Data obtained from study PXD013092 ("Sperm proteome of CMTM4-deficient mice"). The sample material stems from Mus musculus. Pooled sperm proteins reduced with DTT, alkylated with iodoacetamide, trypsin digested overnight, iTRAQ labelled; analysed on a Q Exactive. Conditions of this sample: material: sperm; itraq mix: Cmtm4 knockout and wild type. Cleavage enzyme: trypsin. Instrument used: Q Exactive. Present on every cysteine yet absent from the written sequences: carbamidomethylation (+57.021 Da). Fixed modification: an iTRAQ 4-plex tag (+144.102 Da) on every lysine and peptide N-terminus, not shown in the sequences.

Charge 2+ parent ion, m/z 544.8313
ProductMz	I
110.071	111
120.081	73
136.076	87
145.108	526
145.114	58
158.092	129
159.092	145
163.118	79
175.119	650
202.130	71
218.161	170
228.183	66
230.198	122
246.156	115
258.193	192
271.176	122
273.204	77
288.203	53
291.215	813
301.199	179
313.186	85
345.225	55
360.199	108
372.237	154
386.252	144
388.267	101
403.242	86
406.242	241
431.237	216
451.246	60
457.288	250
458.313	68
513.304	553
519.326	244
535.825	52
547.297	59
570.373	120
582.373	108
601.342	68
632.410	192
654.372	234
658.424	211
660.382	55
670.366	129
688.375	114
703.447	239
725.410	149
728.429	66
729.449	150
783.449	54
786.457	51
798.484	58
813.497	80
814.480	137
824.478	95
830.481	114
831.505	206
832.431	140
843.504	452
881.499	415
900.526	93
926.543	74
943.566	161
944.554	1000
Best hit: TNALGSILR - 99%
Mods: only the fixed ones
Molecular formula: C44[13C]3H85N14[15N]O14
Precursor error: +0.8 ppm
Explained intensity: 29%
Cleavages seen: 7 of 8
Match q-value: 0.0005
Protein match: Asparaginyl-tRNA synthetase (Nars2, Q8BGV0)
Location: 149-157
Species: Mus musculus
Annotated peaks: 175.119 [y(1)]; 145.108 [tag ion]; 843.504 [y(8)]; 431.237 [b(3)]; 658.424 [y(6)]; 218.161 [a(1)]; 158.092 [y(1)-NH3]; 670.366 [b(6)-H2O]; 271.176 [y(2)-NH3]; 246.156 [b(1)]; 688.375 [b(6)]; 360.199 [b(2)]; 403.242 [a(3)]; 601.342 [b(5)]; 660.382 [a(6)]; 783.449 [b(7)-H2O]; 288.203 [y(2)]; 535.825 [prec-H2O++]